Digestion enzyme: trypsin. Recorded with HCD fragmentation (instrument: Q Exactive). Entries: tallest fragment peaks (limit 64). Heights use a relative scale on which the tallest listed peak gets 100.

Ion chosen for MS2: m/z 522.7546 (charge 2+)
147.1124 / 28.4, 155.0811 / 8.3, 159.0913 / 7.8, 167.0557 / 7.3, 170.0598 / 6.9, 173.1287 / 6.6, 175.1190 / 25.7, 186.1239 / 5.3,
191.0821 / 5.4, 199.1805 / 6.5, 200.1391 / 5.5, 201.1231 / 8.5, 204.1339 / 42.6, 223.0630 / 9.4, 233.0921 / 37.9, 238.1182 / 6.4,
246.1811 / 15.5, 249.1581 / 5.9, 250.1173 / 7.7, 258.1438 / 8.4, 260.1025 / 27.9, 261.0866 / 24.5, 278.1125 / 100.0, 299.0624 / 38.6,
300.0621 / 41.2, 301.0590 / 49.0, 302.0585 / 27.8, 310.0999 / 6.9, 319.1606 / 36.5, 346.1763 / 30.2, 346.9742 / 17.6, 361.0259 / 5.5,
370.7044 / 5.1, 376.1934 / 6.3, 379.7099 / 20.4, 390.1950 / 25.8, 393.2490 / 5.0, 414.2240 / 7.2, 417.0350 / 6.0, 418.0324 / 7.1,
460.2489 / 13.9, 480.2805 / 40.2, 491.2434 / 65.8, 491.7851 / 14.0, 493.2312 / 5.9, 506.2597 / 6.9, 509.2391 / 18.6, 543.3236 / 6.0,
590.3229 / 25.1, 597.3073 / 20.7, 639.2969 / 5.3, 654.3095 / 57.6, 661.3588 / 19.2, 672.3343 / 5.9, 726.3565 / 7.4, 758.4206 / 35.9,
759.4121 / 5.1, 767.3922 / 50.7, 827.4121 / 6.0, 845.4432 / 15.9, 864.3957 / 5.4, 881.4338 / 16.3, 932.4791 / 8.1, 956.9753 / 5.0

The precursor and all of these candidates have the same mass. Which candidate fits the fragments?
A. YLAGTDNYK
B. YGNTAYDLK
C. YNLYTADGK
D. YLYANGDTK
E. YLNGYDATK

Candidate C, YNLYTADGK.

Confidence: very high, 99%
Ions assigned:
y1: 147.1124
y2: 204.1339
y3: 319.1606
y4: 390.1950
y5: 491.2434
y6: 654.3095
y7: 767.3922
y8: 881.4338
b2: 278.1125
y2-H2O: 186.1239
b2-H2O: 260.1025
b2-NH3: 261.0866
a2: 250.1173